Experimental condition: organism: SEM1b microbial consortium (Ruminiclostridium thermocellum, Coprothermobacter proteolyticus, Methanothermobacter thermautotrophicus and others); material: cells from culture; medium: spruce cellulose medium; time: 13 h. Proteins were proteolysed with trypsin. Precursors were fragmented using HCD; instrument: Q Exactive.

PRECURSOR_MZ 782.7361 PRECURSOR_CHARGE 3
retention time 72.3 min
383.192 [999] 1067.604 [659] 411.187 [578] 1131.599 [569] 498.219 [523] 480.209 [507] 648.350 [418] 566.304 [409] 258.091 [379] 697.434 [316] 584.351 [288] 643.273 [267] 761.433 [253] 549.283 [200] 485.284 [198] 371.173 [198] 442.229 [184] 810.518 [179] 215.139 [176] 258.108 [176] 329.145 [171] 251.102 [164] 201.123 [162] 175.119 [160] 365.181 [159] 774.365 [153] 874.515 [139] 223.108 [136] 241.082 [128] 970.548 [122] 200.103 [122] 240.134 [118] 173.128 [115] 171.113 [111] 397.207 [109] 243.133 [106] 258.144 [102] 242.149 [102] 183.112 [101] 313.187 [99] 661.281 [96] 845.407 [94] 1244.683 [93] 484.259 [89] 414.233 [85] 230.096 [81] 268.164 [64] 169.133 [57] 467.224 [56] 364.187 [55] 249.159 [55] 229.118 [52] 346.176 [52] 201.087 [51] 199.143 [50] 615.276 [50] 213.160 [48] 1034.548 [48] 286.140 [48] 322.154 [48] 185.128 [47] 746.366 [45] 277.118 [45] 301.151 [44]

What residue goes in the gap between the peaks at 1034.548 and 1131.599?
That is a gap of 97.051, so it matches proline (P) (residue mass 97.053).

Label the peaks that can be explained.
175.119 is y1 +R, 322.154 is y2 +M[Oxidation], 549.283 is y4 +NI, 648.350 is y5 +V, 761.433 is y6 +I, 874.515 is y7 +L, 1034.548 is y8 +C[Carbamidomethyl], 1131.599 is y9 +P, 566.304 is y9++, 1244.683 is y10 +L, 241.082 is b2 +[Gln->pyro-Glu]-QE, 411.187 is b4 +GI, 498.219 is b5 +S, 661.281 is b6 +Y, 774.365 is b7 +I, 845.407 is b8 +A, 485.284 is y4-CH4SO, 584.351 is y5-CH4SO, 697.434 is y6-CH4SO, 810.518 is y7-CH4SO, 970.548 is y8-CH4SO, 1067.604 is y9-CH4SO, 480.209 is b5-H2O, 643.273 is b6-H2O, 383.192 is a4, 746.366 is a7, 171.113 is internal GI, 173.128 is internal IS-CO, 183.112 is internal IS-H2O, 185.128 is internal IA, 200.103 is internal AGA, 201.087 is internal AE, 201.123 is internal IS, 213.160 is internal IV, 215.139 is internal EL-CO, 223.108 is internal SY-CO, 230.096 is internal PC[Carbamidomethyl]-CO, 240.134 is internal GIS-H2O, 242.149 is internal IAG, 243.133 is internal EL, 251.102 is internal SY, 258.091 is internal PC[Carbamidomethyl], 258.108 is internal GAE, 258.144 is internal GIS, 313.187 is internal IAGA, 329.145 is internal AGAE, 346.176 is internal ISY-H2O, 364.187 is internal ISY, 371.173 is internal LPC[Carbamidomethyl], 484.259 is internal LPC[Carbamidomethyl]L

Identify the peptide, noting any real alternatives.
[Gln->pyro-Glu]-QEGISYIAGAELPC[Carbamidomethyl]LIVNIM[Oxidation]R (prob. 99%)

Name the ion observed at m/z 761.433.
Identity of m/z 761.433: y6 - the last 6 residues (IVNIMR), charge 1+.

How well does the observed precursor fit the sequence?
The calculated m/z is 782.7326, so the error is +4.5 ppm.